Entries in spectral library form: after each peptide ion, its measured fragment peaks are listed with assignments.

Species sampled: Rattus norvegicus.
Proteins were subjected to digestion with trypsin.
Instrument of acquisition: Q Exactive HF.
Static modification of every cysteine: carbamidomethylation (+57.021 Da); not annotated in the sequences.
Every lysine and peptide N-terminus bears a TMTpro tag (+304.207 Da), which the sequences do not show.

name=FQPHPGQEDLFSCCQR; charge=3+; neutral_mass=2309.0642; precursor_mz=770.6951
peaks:
110.071 [0.15] Imm-H, 120.081 [0.05] Imm-F, 175.119 [0.07] y1
207.124 [0.20] int(PH-CO), 235.119 [0.07] int(PH), 283.140 [0.10] int(PGQ)
305.214 [0.04] tag ion, 412.182 [0.07] int(PGQE), 424.287 [0.04] a1
452.282 [0.28] b1, 469.309 [0.10], 527.209 [0.10] int(PGQED)
552.346 [0.09] a2, 580.341 [0.92] b2, 623.238 [0.06] y4
677.395 [0.07] b3, 710.270 [0.25] y5, 786.457 [0.44] a4
814.452 [0.37] b4, 857.337 [0.31] y6, 970.422 [0.42] y7
1085.449 [0.25] y8, 1214.491 [0.21] y9, 1325.526 [0.05] y10-NH3
1340.654 [0.14] b9, 1342.550 [0.09] y10, 1380.747 [0.12]
1382.546 [0.05] y11-NH3, 1384.758 [0.09], 1399.571 [0.32] y11
1453.739 [0.07] b10, 1479.600 [0.13] y12-NH3, 1496.624 [1.00] y12
1540.880 [0.26], 1615.673 [0.04] y13-H2O, 1633.683 [0.06] y13
1730.735 [0.13] y14, 2149.929 [0.11], 2153.945 [0.08]
2310.068 [0.18] parent
$$$$
Confidence: high, 99%

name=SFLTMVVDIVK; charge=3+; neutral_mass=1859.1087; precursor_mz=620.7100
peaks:
120.081 [0.73] Imm-F, 175.119 [0.16], 191.118 [0.07]
219.113 [0.05], 271.177 [0.07], 288.134 [0.06]
288.203 [0.04], 304.166 [0.04], 306.145 [0.05]
348.257 [0.06], 355.125 [0.06], 433.209 [0.05]
435.271 [0.07], 451.320 [0.26] y1, 458.188 [0.04]
522.303 [0.35], 550.388 [0.17] y2, 561.267 [0.04]
570.377 [0.07], 593.340 [0.48], 652.399 [0.08] b3
676.294 [0.13], 735.436 [0.19] b4-H2O, 740.409 [1.00]
753.447 [0.26] b4, 775.361 [0.05], 778.499 [0.07] y4
839.477 [0.19], 866.475 [0.08] b5-H2O, 884.487 [0.18] b5
890.389 [0.25], 913.578 [0.14], 970.517 [0.06]
983.554 [0.07] b6, 1021.430 [0.06], 1026.663 [0.11]
1080.660 [0.04], 1085.546 [0.07], 1111.752 [0.04]
1197.651 [0.05] b8
$$$$
Confidence: high, 99%

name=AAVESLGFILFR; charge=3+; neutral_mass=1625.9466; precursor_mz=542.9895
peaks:
120.081 [0.24] Imm-F, 136.076 [0.03], 158.092 [0.03] y1-NH3
173.128 [0.09] int(SL-CO), 175.119 [0.14] y1, 177.102 [0.03] int(GF-CO)
181.061 [0.05], 199.071 [0.06], 201.123 [0.03] int(SL)
205.097 [0.03] int(GF), 233.165 [0.05] int(FI-CO), 251.068 [0.03]
261.159 [0.04] int(FI), 305.161 [0.08] y2-NH3, 318.181 [0.09] int(LGF)
322.187 [0.08] y2, 348.257 [0.08] a1, 376.251 [0.14] b1
418.245 [0.05] y3-NH3, 419.293 [0.03] a2, 431.265 [0.03] int(LGFI)
435.271 [0.17] y3, 447.288 [0.55] b2, 451.320 [0.03]
518.362 [0.05] a3, 546.357 [0.49] b3, 548.355 [0.18] y4
647.404 [0.03] a4, 675.399 [0.38] b4, 695.424 [0.22] y5
719.253 [0.03], 734.436 [0.03] a5, 737.263 [0.03]
744.421 [0.36] b5-H2O, 752.445 [1.00] y6, 762.431 [0.34] b5
865.528 [0.11] y7, 932.537 [0.10] b7, 952.561 [0.17] y8
1081.604 [0.05] y9
$$$$
Confidence: high, 99%

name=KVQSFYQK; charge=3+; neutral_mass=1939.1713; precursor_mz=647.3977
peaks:
110.071 [0.21], 138.055 [0.08], 175.119 [0.09]
230.170 [0.22], 233.180 [0.17], 305.214 [0.22] tag ion
323.225 [0.26], 388.288 [0.11], 451.320 [0.31] y1
533.325 [0.13], 579.379 [0.13] y2, 676.451 [0.08]
737.517 [0.16] b1, 742.442 [0.18] y3, 775.452 [0.09]
836.585 [0.09] b2, 914.559 [0.16], 964.643 [0.13] b3
976.542 [0.16] y5, 1051.675 [0.15] b4, 1104.603 [0.10] y6
1112.659 [0.17], 1136.620 [0.22], 1170.749 [0.13] a5
1198.744 [0.16] b5, 1203.675 [0.18] y7, 1340.752 [0.12]
1361.809 [0.12] b6, 1489.865 [0.11] b7, 1608.917 [0.12]
1617.919 [0.19], 1619.911 [0.38], 1625.934 [0.13]
1626.939 [0.26], 1629.940 [0.11], 1766.036 [0.09]
1779.046 [0.77], 1783.058 [1.00], 1940.185 [0.45] parent
2150.209 [0.13]
$$$$
Confidence: high, 99%